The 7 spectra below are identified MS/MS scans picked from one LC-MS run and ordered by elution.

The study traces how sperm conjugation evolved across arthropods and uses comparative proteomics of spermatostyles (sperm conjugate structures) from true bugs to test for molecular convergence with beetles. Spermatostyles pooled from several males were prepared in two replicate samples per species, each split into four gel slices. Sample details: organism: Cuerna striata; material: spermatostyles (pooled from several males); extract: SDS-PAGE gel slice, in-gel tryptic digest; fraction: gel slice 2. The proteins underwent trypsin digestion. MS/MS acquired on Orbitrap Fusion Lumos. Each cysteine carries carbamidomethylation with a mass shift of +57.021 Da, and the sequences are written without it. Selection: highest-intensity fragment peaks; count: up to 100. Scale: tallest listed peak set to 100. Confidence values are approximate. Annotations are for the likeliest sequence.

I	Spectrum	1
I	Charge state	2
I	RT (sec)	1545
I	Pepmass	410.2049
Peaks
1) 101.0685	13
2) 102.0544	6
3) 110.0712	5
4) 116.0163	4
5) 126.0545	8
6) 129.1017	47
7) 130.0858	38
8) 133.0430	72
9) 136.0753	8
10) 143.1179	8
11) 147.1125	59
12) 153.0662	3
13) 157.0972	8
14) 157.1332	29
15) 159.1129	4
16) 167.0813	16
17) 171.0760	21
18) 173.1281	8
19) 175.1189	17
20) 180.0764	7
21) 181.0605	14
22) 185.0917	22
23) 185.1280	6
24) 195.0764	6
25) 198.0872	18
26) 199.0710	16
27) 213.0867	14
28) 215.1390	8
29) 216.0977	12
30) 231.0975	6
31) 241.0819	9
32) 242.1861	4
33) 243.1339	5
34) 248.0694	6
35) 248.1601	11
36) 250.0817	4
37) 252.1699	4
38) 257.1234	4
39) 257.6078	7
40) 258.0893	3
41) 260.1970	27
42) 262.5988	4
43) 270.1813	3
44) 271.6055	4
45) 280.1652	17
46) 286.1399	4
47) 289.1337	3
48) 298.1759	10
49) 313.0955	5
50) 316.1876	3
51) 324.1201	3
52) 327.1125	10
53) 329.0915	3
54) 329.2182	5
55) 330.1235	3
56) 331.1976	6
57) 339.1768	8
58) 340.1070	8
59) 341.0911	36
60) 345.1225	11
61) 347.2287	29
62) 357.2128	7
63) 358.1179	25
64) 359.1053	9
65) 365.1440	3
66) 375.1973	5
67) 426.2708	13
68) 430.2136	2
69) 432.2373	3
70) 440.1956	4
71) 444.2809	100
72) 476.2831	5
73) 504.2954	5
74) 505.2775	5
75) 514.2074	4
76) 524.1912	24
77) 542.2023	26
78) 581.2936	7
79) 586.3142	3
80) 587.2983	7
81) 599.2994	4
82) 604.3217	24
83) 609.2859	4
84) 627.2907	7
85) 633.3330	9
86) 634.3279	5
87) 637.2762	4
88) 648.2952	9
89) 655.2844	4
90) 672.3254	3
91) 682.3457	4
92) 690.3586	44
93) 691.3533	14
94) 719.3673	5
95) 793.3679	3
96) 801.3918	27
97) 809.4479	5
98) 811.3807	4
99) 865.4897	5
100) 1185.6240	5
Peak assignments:
147.1125,y1
260.1970,y2
347.2287,y3
444.2809,y4
216.0977,b2
129.1017,y1-18
130.0858,y1-17
242.1861,y2-18
329.2182,y3-18
426.2708,y4-18
198.0872,b2-18
199.0710,b2-17
358.1179,b3-18
359.1053,b3-17
542.2023,b5-18
655.2844,b6-18
280.1652,internal PSI-18
298.1759,internal PSI
327.1125,internal SCP-18
345.1225,internal SCP
133.0430,imm. C(cam)
Call: QSCPSIK
Reliability: 0.99
Modifications: only the fixed ones
Theoretical neutral mass: 818.3956 Da
Explained intensity: 46%

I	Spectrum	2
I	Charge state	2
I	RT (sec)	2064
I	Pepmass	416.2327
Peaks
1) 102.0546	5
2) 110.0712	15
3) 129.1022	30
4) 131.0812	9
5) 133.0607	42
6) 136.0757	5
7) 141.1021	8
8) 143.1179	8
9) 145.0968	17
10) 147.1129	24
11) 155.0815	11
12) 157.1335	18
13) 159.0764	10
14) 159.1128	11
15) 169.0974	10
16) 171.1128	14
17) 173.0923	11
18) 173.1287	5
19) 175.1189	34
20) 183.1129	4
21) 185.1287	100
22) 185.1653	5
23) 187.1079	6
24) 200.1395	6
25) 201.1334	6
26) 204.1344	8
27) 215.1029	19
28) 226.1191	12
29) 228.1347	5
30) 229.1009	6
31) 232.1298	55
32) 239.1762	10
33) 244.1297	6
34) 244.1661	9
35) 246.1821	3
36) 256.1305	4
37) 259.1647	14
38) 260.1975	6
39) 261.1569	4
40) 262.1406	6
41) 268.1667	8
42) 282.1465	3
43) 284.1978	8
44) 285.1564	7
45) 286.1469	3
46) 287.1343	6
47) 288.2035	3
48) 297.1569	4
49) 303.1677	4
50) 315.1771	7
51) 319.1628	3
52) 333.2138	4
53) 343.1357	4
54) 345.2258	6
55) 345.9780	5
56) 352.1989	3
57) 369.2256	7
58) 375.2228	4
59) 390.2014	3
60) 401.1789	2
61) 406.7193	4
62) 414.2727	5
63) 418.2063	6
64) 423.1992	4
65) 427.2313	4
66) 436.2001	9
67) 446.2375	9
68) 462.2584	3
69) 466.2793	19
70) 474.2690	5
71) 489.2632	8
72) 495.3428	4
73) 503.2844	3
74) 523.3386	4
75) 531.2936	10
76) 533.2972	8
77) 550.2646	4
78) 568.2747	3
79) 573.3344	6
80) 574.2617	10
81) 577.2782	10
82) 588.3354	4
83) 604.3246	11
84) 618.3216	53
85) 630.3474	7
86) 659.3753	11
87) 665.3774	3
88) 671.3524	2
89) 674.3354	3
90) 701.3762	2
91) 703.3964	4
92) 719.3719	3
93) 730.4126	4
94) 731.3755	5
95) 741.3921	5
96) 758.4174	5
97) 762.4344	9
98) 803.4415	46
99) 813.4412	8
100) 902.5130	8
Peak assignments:
147.1129,y1
204.1344,y2
261.1569,y3
390.2014,y4
503.2844,y5
604.3246,y6
703.3964,y7
352.1989,y7^2
228.1347,b3
129.1022,y1-18
187.1079,y2-17
244.1297,y3-17
200.1395,a3
102.0546,imm. E
Call: AGVTLEGGK
Reliability: 0.90
Modifications: none
Theoretical neutral mass: 830.4498 Da
Explained intensity: 12%

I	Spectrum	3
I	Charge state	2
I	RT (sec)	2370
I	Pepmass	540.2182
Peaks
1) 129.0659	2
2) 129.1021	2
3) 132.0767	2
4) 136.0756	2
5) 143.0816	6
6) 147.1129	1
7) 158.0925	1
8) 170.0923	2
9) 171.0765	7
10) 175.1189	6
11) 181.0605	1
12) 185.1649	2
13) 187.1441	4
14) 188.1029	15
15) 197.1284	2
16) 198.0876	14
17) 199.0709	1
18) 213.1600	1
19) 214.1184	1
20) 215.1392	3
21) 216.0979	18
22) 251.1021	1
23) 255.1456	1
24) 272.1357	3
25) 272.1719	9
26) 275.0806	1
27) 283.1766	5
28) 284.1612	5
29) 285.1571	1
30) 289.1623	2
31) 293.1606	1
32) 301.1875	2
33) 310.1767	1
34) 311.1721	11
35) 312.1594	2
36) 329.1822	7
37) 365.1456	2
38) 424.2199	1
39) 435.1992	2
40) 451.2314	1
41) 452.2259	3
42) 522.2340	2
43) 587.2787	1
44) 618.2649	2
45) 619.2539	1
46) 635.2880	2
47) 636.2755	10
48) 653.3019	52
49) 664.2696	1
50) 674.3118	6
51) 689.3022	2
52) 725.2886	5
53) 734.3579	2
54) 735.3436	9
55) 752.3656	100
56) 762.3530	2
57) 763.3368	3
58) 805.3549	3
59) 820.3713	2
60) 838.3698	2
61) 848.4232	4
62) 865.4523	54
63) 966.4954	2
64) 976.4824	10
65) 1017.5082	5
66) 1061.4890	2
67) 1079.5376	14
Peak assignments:
147.1129,y1
310.1767,y2
424.2199,y3
587.2787,y4
674.3118,y5
805.3549,y6
275.0806,b2
129.1021,y1-18
136.0756,imm. Y
Call: NCMSYNYK
Reliability: 0.90
Modifications: only the fixed ones
Theoretical neutral mass: 1078.4212 Da
Explained intensity: 4%
Likely also present: NTIVNSYNR [z=2] - y1 175.1189, b2 216.0979, y2 289.1623, b3 329.1822, y3 452.2259, y5 653.3019, y6 752.3656, y7 865.4523, y8 966.4954

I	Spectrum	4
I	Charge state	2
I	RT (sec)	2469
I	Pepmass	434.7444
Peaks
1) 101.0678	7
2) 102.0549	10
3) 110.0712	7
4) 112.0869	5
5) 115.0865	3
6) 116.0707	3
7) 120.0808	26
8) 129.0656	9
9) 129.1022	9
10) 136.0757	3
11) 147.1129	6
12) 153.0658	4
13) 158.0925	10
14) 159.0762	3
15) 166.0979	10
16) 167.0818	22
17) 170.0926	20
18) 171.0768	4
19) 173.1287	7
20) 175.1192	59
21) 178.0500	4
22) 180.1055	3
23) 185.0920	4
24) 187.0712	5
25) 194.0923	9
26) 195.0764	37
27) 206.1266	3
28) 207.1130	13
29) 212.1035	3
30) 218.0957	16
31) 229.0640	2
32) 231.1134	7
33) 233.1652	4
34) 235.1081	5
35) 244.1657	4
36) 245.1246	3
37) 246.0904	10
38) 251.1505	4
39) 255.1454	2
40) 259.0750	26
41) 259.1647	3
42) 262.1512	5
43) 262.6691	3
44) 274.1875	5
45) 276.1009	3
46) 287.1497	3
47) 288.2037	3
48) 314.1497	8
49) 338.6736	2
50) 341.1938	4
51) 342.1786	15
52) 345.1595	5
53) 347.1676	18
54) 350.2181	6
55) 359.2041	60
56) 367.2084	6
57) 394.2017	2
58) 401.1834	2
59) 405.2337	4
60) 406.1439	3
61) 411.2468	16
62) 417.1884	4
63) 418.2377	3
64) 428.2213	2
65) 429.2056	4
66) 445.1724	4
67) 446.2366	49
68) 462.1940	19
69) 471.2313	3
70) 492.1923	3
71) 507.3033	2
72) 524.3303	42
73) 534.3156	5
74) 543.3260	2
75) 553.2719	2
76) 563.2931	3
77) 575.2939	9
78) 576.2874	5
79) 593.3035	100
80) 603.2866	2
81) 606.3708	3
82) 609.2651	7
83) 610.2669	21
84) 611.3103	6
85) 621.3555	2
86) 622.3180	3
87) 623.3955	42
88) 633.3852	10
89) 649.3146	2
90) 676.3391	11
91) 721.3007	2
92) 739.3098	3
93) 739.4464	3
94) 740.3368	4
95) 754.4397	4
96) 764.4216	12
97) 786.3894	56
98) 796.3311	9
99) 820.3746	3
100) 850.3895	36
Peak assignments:
175.1192,y1
274.1875,y2
411.2468,y3
524.3303,y4
262.6691,y4^2
623.3955,y5
754.4397,y6
246.0904,b2
345.1595,b3
158.0925,y1-17
507.3033,y4-17
606.3708,y5-17
229.0640,b2-17
218.0957,a2
350.2181,internal VLH
110.0712,imm. H
112.0869,imm. R-17
Call: NMVLHVR
Reliability: 0.99
Modifications: none
Theoretical neutral mass: 867.4749 Da
Explained intensity: 22%
Likely also present: QM[+15.9949]FSPSR [z=2] - y2 262.1512, b2 276.1009, y3 359.2041, y4 446.2366, y5 593.3035, y6 740.3368

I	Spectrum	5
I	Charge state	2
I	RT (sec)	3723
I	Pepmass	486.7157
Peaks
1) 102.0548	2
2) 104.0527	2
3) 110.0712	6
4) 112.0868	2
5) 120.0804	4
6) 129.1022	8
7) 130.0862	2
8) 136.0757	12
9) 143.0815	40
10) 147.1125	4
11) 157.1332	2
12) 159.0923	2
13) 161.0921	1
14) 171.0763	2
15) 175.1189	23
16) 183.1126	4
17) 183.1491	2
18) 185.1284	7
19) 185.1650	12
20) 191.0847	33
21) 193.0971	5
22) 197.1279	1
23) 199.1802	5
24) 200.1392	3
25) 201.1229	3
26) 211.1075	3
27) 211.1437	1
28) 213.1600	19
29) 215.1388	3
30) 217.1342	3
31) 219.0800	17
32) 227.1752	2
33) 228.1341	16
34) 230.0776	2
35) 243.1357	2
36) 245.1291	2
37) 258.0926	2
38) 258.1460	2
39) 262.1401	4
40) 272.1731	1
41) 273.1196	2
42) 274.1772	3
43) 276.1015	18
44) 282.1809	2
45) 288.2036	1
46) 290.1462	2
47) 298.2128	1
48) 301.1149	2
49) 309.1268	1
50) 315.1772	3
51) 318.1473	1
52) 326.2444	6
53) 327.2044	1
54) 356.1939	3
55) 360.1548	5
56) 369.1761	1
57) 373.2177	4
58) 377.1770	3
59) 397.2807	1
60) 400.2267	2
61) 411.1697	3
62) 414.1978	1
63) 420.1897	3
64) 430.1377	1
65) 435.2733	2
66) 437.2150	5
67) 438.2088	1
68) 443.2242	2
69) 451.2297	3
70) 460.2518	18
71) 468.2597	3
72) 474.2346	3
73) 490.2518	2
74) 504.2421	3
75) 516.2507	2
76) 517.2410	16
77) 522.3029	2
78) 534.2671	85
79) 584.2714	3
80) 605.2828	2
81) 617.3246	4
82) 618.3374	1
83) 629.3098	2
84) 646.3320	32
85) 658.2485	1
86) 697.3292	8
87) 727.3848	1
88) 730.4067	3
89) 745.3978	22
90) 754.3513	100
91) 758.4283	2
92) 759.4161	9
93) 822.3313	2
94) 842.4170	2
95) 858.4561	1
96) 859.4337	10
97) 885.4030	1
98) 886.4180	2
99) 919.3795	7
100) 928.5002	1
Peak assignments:
175.1189,y1
290.1462,y2
437.2150,y3
534.2671,y4
697.3292,y5
754.3513,y6
219.0800,b2
276.1015,b3
273.1196,y2-17
420.1897,y3-17
517.2410,y4-17
258.0926,b3-18
191.0847,a2
217.1342,internal PF-28
245.1291,internal PF
318.1473,internal GYP
360.1548,internal PFD
104.0527,imm. M
112.0868,imm. R-17
120.0804,imm. F
136.0757,imm. Y
Call: SMGYPFDR
Reliability: 0.99
Modifications: none
Theoretical neutral mass: 971.4171 Da
Explained intensity: 49%

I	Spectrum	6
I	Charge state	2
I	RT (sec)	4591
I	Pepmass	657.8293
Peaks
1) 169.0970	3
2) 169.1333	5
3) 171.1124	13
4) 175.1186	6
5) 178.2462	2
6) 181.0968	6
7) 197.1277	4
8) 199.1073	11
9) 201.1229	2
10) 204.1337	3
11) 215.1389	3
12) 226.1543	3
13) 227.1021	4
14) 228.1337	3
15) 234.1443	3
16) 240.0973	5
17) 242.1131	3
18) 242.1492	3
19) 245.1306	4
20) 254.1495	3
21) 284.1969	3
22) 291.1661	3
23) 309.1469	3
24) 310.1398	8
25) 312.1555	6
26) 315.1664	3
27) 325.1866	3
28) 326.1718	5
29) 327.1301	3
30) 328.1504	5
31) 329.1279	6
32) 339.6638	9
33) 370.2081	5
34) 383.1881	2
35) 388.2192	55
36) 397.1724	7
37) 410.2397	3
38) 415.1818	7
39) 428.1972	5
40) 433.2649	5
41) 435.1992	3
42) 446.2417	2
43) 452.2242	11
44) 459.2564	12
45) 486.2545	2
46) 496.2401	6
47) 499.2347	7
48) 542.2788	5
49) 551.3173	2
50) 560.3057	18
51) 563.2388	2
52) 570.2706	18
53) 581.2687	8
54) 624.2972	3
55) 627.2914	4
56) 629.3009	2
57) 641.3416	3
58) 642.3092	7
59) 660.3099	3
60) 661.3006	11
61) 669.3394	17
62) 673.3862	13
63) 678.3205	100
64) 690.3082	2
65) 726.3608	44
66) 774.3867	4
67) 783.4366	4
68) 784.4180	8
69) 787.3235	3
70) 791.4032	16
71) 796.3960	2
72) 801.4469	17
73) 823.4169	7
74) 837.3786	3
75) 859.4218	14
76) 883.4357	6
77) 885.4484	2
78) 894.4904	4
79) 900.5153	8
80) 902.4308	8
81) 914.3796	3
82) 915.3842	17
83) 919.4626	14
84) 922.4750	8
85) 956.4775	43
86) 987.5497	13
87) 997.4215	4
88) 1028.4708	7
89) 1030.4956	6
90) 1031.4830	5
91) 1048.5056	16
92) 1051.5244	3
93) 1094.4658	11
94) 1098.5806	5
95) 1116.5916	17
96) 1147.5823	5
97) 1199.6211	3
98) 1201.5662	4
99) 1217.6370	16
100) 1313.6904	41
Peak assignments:
204.1337,y2
551.3173,y5
796.3960,y7
883.4357,y8
1030.4956,y9
1201.5662,y11
171.1124,b2
Call: IGNFSNMTFVGK
Reliability: 0.90
Modifications: none
Theoretical neutral mass: 1313.6438 Da
Explained intensity: 4%
Likely also present: CPAVAAVGPVEQLPEYNR [z=3] - y1 175.1186, b3 329.1279, b4 428.1972, y3 452.2242, b5 499.2347, b6 570.2706, y4 581.2687, b7 669.3394, y5 678.3205, b8 726.3608, y6 791.4032, y7 919.4626, b10 922.4750, y8 1048.5056, b11 1051.5244

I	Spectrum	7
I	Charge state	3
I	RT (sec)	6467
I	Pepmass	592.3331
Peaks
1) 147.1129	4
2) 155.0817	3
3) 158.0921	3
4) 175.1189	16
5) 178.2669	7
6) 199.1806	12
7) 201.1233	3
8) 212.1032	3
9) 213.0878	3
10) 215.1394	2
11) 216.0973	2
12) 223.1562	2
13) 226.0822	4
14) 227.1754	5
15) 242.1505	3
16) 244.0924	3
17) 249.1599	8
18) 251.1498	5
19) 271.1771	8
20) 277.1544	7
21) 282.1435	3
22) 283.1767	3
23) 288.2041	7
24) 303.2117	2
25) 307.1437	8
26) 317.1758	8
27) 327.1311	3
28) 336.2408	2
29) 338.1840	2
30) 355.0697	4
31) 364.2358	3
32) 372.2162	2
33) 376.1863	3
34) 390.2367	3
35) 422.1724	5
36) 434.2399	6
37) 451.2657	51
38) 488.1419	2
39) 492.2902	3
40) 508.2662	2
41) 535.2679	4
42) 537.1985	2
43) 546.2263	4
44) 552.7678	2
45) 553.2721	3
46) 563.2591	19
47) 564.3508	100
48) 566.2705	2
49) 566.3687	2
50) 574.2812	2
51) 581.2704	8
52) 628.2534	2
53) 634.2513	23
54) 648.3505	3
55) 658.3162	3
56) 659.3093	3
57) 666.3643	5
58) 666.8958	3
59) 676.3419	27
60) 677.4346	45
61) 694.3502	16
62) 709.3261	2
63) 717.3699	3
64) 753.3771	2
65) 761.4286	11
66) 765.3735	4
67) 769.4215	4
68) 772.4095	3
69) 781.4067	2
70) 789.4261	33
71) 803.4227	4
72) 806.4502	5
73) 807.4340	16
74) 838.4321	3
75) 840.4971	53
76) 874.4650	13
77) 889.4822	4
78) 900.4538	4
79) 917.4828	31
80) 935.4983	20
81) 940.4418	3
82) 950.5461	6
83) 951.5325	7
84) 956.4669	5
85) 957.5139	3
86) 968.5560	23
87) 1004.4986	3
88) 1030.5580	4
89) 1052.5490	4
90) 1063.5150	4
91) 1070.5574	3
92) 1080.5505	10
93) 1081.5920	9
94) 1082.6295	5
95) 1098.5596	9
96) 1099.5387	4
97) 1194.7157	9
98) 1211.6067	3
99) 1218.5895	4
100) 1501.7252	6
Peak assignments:
175.1189,y1
288.2041,y2
451.2657,y3
564.3508,y4
677.4346,y5
840.4971,y6
968.5560,y7
1194.7157,y9
244.0924,b2
581.2704,b5
694.3502,b6
807.4340,b7
935.4983,b8
1098.5596,b9
158.0921,y1-17
271.1771,y2-17
434.2399,y3-17
951.5325,y7-17
226.0822,b2-18
327.1311,b3-18
563.2591,b5-18
676.3419,b6-18
789.4261,b7-18
917.4828,b8-18
1080.5505,b9-18
216.0973,a2
553.2721,a5
1070.5574,a9
199.1806,internal LI-28
201.1233,internal TV
223.1562,internal HL-28
227.1754,internal LI
242.1505,internal IQ
249.1599,internal YL-28
251.1498,internal HL
277.1544,internal YL
338.1840,internal TVH
364.2358,internal HLI
390.2367,internal YLI
492.2902,internal HLIQ
Call: ENTVHLIQYLIYLR
Reliability: 0.99
Modifications: none
Theoretical neutral mass: 1773.9778 Da
Explained intensity: 70%